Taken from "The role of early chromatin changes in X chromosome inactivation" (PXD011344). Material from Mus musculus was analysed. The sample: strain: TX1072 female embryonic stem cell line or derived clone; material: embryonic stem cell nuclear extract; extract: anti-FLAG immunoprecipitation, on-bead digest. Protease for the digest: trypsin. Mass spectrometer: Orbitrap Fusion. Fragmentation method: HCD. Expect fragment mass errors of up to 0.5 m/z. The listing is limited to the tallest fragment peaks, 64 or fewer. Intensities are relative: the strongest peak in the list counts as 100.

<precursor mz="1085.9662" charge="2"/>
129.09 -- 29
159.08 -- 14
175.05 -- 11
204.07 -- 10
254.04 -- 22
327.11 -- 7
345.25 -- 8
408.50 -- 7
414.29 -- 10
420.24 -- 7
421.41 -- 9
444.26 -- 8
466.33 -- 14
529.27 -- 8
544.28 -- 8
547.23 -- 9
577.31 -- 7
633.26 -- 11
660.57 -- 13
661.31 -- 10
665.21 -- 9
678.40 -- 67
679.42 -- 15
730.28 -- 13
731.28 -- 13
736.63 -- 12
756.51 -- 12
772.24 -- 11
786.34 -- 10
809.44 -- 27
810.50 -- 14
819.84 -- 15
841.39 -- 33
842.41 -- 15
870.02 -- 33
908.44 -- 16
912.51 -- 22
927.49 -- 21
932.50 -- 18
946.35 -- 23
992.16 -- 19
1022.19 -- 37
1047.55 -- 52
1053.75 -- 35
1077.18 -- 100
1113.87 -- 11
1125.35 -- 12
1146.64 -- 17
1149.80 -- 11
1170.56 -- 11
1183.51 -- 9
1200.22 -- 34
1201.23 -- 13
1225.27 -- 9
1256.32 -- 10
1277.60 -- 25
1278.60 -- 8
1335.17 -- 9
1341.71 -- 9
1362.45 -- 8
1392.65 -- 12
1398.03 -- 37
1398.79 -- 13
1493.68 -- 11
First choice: TSEDNMTDMVTHMPDRYK
Conf.: 0.99
Chemical formula: C88H139N25O33S3 | Calculated mass: 2169.9129 Da | Share of listed intensity explained: 46% | Cleavages seen: 13 of 17 | Measured neutral mass: 2169.918 Da
Fragment matches: {"y1-18": 129.09, "y3": 466.33, "b5-18": 529.27, "b5": 547.23, "b6-17 or y5-17": 661.31, "y5": 678.40, "y5 13C": 679.42, "y6": 809.44, "y6 13C": 810.50, "y14^2": 870.02, "y15^2": 927.49, "y7": 946.35, "y16^2": 992.16, "y8": 1047.55, "parent-18^2": 1077.18, "y9": 1146.64, "y10": 1277.60, "y10 13C": 1278.60, "b12": 1362.45, "y11": 1392.65, "y12": 1493.68}